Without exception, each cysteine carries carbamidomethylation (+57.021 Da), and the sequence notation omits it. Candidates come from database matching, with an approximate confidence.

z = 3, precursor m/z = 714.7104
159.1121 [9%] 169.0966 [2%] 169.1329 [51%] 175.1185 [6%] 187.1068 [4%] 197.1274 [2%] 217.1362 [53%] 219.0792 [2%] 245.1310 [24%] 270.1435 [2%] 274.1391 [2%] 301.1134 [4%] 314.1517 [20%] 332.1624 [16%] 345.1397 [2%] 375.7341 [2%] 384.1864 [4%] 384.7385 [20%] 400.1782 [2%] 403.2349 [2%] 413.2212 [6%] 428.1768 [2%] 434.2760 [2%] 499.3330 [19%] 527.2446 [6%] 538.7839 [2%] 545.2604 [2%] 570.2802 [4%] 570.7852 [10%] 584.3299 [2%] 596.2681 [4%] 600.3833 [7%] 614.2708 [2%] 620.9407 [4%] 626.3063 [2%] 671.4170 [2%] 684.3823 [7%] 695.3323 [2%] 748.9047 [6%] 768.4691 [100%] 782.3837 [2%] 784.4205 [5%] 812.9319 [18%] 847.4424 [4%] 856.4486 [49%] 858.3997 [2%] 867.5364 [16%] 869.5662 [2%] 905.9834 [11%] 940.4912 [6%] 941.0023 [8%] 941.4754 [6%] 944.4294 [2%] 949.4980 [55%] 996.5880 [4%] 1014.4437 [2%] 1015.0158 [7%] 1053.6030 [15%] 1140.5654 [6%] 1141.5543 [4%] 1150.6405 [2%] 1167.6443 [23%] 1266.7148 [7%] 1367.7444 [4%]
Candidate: LMSVSGAETVNGEVPATPVKR
Confidence in the match: high, 99%
Modified residues: none; Elemental formula: C91H156N26O31S; Calculated mass: 2141.1151 Da; Precursor error: -2.7 ppm; Explained intensity: 88%; Taxon: Homo sapiens; Observed mass: 2141.109 Da
Annotation: 159.11 SV-CO internal | 169.10 PA internal | 169.13 VP-CO internal | 175.12 y1 | 187.11 SV internal | 197.13 VP internal | 217.14 a2 | 219.08 MS internal | 245.13 b2 | 270.14 PAT internal | 274.14 SVS internal | 301.11 NGE internal | 314.15 b3-H2O | 332.16 b3 | 345.14 SGAE internal | 375.73 y7-H2O 2+ | 384.74 y7 2+ | 400.18 VNGE internal | 413.22 b4-H2O | 434.28 y8 2+ | 499.33 y4 | 584.33 y11 2+ | 600.38 y5 | 671.42 y6 | 684.38 y13 2+ | 748.90 y14 2+ | 768.47 y7 | 784.42 y15 2+ | 812.93 y16 2+ | 847.44 y17-H2O 2+ | 856.45 y17 2+ | 858.40 b9-H2O | 867.54 y8 | 905.98 y18 2+ | 940.49 y19-H2O 2+ | 949.50 y19 2+ | 996.59 y9 | 1015.02 y20 2+ | 1053.60 y10 | 1167.64 y11 | 1266.71 y12

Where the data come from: Biological source: Homo sapiens. Fragmented using HCD.